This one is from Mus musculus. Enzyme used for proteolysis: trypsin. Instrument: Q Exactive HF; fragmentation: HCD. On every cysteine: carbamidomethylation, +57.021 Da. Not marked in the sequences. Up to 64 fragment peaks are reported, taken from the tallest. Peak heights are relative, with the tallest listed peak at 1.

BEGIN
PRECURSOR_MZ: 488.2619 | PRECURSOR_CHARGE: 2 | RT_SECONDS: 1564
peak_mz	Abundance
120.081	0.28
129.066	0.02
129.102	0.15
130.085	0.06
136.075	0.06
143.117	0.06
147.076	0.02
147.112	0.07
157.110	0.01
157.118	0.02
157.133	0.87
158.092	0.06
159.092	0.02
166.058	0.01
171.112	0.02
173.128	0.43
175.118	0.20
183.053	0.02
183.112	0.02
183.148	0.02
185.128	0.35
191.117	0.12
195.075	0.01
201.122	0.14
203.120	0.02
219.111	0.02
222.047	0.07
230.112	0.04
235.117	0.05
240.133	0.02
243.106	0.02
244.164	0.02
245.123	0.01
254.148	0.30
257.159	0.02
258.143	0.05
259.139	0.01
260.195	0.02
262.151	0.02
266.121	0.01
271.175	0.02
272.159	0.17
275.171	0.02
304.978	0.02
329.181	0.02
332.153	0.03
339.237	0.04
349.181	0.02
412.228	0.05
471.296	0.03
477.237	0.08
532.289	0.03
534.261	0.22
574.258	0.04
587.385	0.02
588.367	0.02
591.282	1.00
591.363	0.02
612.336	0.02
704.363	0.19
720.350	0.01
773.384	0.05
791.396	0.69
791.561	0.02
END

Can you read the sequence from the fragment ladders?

The 2+ precursor ion, m/z 488.2619, has neutral mass 974.509 Da.

The y ladder begins at 19.018 (water plus a proton) and is read from the C-terminus:
y1 175.118: +156.100 = R
y2 262.151: +87.033 = S
y3 349.181: +87.030 = S
y 477.237: +128.056 = maybe Q, or A + G; order not shown
y 534.261: +57.024 = G
y 591.282: +57.021 = G
y 704.363: +113.081 = L/I
y 791.396: +87.033 = S
Whole peptide (MH+) minus the last y ion: 184.12 = maybe A + L/I; order not shown

b ions in order from the N-terminus, measured from a proton (1.007):
b2 185.128: +184.121 = maybe A + L/I; order not shown
b3 272.159: +87.031 = S

Putting the steps together: (184.121 Da)SLGG(128.056 Da)SSR. This is not a full sequence. Leu and Ile weigh the same, so both are written L.

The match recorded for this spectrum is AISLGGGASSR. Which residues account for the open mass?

The gap of 184.121 is AI, calculated 184.121.
The gap of 128.056 is GA, calculated 128.059.
Whole peptide: calculated 974.515 Da, measured 974.509.

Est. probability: 99%
Fragment ions: y7 = 591.282; a2 = 157.133; y9 = 791.396; internal IS-CO = 173.128; b2 = 185.128; b3-H2O = 254.148; y6 = 534.261; y1 = 175.118; y8 = 704.363; b3 = 272.159; internal IS = 201.122; y5 = 477.237; internal LG-CO = 143.117; y1-NH3 = 158.092; y9-H2O = 773.384; internal SLG = 258.143; y7-NH3 = 574.258; y3-NH3 = 332.153; y3 = 349.181; internal LG = 171.112; internal GGGA = 243.106; y2 = 262.151; a3 = 244.164; internal IS-H2O = 183.112; internal SLG-H2O = 240.133; internal GA = 129.066; y2-NH3 = 245.123